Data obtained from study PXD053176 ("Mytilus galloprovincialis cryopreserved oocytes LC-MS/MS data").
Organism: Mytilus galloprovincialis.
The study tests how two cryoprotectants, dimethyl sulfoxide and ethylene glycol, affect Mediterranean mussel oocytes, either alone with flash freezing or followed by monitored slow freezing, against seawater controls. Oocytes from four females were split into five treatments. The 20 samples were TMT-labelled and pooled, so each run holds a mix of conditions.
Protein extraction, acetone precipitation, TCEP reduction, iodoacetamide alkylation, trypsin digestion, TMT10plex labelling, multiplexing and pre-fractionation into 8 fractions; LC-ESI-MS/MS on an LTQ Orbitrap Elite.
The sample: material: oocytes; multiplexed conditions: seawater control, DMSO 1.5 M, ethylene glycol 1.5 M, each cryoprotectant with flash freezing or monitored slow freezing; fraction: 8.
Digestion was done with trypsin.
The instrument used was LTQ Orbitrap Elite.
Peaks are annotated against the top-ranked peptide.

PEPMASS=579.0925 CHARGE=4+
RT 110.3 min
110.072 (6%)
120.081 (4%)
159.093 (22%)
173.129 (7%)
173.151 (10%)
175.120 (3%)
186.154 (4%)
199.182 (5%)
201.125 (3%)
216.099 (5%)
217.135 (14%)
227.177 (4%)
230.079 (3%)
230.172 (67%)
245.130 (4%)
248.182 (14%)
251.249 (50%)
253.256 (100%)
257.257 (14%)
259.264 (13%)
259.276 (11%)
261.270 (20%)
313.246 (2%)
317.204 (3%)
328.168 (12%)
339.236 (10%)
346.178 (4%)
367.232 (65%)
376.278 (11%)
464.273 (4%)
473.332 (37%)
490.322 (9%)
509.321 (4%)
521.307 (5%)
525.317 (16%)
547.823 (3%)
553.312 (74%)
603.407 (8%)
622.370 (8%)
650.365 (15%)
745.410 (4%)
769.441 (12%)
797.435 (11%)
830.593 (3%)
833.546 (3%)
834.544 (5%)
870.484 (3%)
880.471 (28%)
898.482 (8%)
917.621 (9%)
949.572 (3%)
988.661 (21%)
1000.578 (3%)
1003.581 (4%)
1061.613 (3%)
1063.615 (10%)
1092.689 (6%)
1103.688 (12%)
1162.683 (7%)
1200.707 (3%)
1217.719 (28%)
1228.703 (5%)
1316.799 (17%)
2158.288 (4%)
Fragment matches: {"immonium H": 110.07, "immonium F": 120.08, "immonium W": 159.09, "internal-TV-CO": 173.13, "internal-TV": 201.13, "internal-PF-CO": 217.14, "internal-ND": 230.08, "whole tag": 230.17, "internal-PF": 245.13, "internal-PFT-H2O": 328.17, "a1": 339.24, "internal-PFT": 346.18, "b1": 367.23, "y1": 376.28, "y2": 473.33, "a2": 525.32, "b2": 553.31, "a3": 622.37, "b3": 650.37, "a4": 769.44, "b4": 797.44, "y3": 830.59, "a5": 870.48, "b5-H2O": 880.47, "b5": 898.48, "y4": 917.62, "y5": 988.66, "y6": 1103.69, "y7-NH3": 1200.71, "y8": 1316.80}
Peptide: (tmt)-HWPFTVVNDASK(tmt)PK(tmt)
Chance of being right: 99%
Precursor error: +6.9 ppm; Bond coverage: 12 of 13; Measured neutral mass: 2312.341 Da; Order taken from the database: V7-N8